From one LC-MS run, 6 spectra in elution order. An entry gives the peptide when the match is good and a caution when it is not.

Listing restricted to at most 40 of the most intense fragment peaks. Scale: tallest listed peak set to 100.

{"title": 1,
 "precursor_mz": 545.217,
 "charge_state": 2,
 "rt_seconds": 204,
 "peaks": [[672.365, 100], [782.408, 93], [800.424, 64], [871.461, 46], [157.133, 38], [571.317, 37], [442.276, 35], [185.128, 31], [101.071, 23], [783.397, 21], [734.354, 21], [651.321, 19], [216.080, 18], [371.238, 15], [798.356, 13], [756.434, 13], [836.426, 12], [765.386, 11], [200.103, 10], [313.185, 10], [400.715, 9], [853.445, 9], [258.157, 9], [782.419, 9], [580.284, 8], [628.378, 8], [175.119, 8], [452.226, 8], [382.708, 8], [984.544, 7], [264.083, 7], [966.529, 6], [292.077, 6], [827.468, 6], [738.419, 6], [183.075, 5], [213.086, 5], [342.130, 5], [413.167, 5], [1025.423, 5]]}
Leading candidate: C[+57.0215]MM[+15.9949]AQYNR - fairly high
Peak annotations: immonium Q = 101.07 | y1 = 175.12 | a2 = 264.08 | b2 = 292.08 | y3 = 452.23 | y4 = 580.28 | y5 = 651.32 | y6-CH4SO = 734.35 | y6 = 798.36

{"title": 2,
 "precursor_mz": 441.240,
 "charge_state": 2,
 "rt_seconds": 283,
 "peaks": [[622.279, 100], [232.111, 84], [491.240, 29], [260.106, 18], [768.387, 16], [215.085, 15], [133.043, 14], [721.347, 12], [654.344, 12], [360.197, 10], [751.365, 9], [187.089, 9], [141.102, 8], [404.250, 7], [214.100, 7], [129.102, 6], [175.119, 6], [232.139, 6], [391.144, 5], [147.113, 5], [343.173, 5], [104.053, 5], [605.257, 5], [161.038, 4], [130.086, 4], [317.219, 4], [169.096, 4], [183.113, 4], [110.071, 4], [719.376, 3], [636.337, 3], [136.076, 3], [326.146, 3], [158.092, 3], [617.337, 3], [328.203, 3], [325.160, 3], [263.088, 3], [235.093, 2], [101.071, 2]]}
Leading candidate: INSYSGIK - high
Peak annotations: y1-H2O = 129.10 | y1-NH3 = 130.09 | immonium Y = 136.08 | y1 = 147.11 | y3 = 317.22 | y4 = 404.25 | b6-NH3 = 605.26 | b6 = 622.28 | y6-H2O = 636.34 | y6 = 654.34 | y7-NH3 = 751.37 | y7 = 768.39

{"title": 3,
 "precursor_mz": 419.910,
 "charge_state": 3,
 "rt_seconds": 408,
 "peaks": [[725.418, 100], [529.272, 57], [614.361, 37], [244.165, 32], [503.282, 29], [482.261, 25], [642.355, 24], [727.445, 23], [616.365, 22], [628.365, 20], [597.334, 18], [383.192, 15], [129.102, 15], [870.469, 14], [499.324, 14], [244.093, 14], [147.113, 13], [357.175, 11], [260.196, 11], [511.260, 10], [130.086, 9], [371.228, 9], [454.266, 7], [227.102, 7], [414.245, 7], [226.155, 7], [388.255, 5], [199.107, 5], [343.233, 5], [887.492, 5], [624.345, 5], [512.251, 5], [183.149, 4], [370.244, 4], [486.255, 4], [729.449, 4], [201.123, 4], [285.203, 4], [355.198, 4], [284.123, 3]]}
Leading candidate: RKEDLLDQLK - high
Peak annotations: y1-H2O = 129.10 | y1-NH3 = 130.09 | y1 = 147.11 | y2 = 260.20 | b2 = 285.20 | internal LDQ = 357.18 | y3-H2O = 370.24 | y3-NH3 = 371.23 | y3 = 388.26 | b3 = 414.25 | y4-NH3 = 486.26 | y4 = 503.28 | b4-H2O = 511.26 | b4-NH3 = 512.25 | b4 = 529.27 | a5 = 614.36 | y5 = 616.37 | b5-H2O = 624.35 | b5 = 642.36 | y6 = 729.45 | b7 = 870.47

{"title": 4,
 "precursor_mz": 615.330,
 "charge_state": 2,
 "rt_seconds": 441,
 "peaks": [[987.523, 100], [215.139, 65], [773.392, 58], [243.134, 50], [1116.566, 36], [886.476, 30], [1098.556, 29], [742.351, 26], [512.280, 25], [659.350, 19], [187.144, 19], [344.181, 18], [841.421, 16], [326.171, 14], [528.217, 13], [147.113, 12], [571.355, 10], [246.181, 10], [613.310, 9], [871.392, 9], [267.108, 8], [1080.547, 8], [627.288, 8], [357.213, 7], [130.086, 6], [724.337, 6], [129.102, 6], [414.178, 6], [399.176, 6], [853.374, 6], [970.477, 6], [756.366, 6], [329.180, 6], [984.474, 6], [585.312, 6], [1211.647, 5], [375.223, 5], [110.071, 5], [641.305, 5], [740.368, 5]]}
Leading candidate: IETINFHEVK - high
Peak annotations: immonium H = 110.07 | y1-H2O = 129.10 | y1-NH3 = 130.09 | y1 = 147.11 | a2 = 215.14 | b2 = 243.13 | y2 = 246.18 | internal HE = 267.11 | b3-H2O = 326.17 | internal TIN = 329.18 | b3 = 344.18 | y3-H2O = 357.21 | y3 = 375.22 | internal NFH = 399.18 | internal FHE = 414.18 | y4 = 512.28 | internal NFHE = 528.22 | y5 = 659.35 | y6-NH3 = 756.37 | y6 = 773.39 | y7 = 886.48 | b8 = 984.47 | y8 = 987.52 | y9-H2O = 1098.56 | y9 = 1116.57

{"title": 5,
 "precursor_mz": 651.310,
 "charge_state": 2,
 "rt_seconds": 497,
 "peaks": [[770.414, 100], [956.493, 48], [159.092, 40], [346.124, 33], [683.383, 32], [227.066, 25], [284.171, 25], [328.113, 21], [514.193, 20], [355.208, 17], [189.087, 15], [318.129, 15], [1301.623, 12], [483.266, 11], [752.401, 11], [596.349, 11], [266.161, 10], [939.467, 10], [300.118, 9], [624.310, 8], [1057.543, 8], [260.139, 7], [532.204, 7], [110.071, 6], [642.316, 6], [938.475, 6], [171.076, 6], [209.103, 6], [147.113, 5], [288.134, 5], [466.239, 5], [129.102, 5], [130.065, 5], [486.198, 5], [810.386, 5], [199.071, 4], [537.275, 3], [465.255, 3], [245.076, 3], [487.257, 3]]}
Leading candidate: [+42.0106]-SDTWSSIQAHK - high
Peak annotations: immonium H = 110.07 | y1-H2O = 129.10 | y1 = 147.11 | immonium W = 159.09 | internal AH = 209.10 | b2-H2O = 227.07 | b2 = 245.08 | internal TW-CO = 260.14 | y2-H2O = 266.16 | y2 = 284.17 | internal TW = 288.13 | a3 = 318.13 | b3-H2O = 328.11 | b3 = 346.12 | y3 = 355.21 | y4-H2O = 465.26 | y4-NH3 = 466.24 | y4 = 483.27 | b4-H2O = 514.19 | b4 = 532.20 | y5 = 596.35 | y6 = 683.38 | y7-H2O = 752.40 | y7 = 770.41 | y8-H2O = 938.48 | y8-NH3 = 939.47 | y8 = 956.49 | y9 = 1057.54

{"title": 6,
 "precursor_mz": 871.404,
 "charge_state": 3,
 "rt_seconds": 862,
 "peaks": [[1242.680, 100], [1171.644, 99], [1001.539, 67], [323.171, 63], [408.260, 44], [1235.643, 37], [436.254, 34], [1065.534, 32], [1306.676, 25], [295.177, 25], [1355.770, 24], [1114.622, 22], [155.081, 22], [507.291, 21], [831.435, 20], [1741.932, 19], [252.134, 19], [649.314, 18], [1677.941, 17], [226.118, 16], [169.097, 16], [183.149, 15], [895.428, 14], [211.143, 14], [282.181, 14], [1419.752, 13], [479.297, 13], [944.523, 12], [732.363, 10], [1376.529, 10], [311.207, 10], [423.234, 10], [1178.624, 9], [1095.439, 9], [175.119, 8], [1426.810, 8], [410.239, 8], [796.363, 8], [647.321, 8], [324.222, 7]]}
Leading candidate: ADLPLLTSTFLGSHM[+15.9949]FSC[+57.0215]C[+57.0215]PEGR - low
Peak annotations: y1 = 175.12 | y9-CH4SO = 1095.44

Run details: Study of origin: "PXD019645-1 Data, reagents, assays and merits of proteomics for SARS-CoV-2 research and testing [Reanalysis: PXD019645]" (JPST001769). Peptides were generated by digestion with trypsin. Spectra from Orbitrap Fusion Lumos.